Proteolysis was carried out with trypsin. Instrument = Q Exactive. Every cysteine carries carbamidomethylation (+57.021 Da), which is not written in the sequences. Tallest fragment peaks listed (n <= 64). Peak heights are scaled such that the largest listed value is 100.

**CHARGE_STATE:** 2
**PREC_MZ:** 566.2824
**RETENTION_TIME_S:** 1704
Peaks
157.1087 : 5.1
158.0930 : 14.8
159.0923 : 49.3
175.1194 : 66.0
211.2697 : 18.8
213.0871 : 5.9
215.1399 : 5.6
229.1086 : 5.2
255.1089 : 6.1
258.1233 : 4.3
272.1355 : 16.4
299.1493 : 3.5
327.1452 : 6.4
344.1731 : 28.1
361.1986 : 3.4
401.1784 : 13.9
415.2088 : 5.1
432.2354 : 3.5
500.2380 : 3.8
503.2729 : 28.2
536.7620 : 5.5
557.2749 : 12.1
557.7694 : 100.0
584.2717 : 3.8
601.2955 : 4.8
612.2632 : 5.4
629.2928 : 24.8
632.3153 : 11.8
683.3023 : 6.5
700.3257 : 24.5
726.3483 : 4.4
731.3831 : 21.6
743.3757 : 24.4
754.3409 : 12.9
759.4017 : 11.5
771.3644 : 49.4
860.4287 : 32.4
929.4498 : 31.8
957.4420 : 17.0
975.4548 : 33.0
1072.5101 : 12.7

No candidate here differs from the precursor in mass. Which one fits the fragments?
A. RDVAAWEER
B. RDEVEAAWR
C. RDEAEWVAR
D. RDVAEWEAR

RDEVEAAWR (B). Number of matched b and y ions: 5 for A, 14 for B, 7 for C and 5 for D.

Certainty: high, 99%
Peak labels:
y1: 175.12
y2: 361.20
y3: 432.24
y4: 503.27
y5: 632.32
y6: 731.38
y7: 860.43
y8: 975.45
b2: 272.14
b3: 401.18
b5: 629.29
b6: 700.33
b7: 771.36
b8: 957.44
y1-H2O: 157.11
y1-NH3: 158.09
y2-NH3: 344.17
y3-NH3: 415.21
b2-NH3: 255.11
b5-NH3: 612.26
b6-NH3: 683.30
b7-NH3: 754.34
a5: 601.30
a8: 929.45
precursor-H2O 2+: 557.27
precursor-NH3 2+: 557.77
AW internal: 258.12
imm W: 159.09